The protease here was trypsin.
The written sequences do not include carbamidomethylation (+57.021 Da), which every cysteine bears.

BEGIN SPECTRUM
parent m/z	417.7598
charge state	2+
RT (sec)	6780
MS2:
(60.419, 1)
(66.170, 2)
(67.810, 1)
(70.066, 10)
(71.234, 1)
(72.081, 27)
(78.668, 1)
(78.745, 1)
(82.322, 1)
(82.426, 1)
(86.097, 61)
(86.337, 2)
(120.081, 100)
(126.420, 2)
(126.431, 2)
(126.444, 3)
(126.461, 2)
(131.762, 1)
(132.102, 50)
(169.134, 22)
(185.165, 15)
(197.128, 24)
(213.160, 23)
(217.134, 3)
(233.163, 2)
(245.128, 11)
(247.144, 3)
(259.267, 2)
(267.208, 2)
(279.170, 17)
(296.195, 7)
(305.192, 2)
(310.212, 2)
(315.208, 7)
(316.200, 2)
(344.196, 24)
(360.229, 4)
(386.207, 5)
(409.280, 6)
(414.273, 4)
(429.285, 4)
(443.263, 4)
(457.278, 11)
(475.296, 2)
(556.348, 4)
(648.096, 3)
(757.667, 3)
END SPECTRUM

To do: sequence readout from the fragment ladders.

Converting the precursor at m/z 417.7598 (2+) to neutral mass gives 833.505 Da.

Reading the y ions from the C-terminus, with water plus a proton (19.018) as the start:
y1 132.102: +113.084 = L/I
y2 279.170: +147.068 = F
y4 475.296: +196.126 = a gap that may be P + V (this step gives no order)
Remainder from the last y ion to MH+: 359.22 = residues not identified by this step

b series, read from the N-terminus, beginning at a proton (1.007):
b2 213.160: +212.153 = a gap that may be L/I + V (this step gives no order)
b3 360.229: +147.069 = F
b4 457.278: +97.049 = P
b5 556.348: +99.070 = V
Final b -> MH+ less water: 260.15 = a gap that may be F + L/I (this step gives no order)

That gives [212.153 Da]FPVFL; these steps do not settle the rest. Read L as L or I.

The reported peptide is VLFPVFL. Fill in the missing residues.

Gap 212.153 -> VL (212.152)
Total: 833.505 Da calculated, 833.505 Da from the precursor.

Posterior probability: 0.90
Annotation:
| m/z | ion |
|---|---|
| 120.081 | F immonium |
| 86.097 | L/I immonium |
| 132.102 | y1 |
| 72.081 | V immonium |
| 344.196 | int. FPV |
| 197.128 | int. PV |
| 213.160 | b2 |
| 169.134 | int. PV-CO |
| 279.170 | y2 |
| 185.165 | a2 |
| 457.278 | b4 |
| 245.128 | int. FP |
| 70.066 | P immonium |
| 556.348 | b5 |
| 360.229 | b3 |
| 429.285 | a4 |
| 247.144 | int. VF |
| 217.134 | int. FP-CO |
| 475.296 | y4 |